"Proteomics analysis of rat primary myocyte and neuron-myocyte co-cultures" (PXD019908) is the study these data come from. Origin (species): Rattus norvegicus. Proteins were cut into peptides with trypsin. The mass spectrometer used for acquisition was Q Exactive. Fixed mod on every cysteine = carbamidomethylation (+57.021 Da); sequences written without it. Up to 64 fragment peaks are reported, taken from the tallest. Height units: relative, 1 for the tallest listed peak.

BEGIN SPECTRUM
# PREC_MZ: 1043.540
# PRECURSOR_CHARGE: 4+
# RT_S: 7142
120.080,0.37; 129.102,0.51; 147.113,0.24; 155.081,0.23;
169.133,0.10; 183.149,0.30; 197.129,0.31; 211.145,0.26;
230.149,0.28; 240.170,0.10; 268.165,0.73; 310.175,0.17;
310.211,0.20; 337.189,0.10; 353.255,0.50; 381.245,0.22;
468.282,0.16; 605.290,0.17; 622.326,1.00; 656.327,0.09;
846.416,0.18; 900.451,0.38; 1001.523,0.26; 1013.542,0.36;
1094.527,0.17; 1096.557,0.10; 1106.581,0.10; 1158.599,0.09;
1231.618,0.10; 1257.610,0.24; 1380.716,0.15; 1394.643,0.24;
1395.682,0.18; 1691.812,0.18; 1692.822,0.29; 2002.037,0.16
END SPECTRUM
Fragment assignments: no assignments
Possible identities: no confident match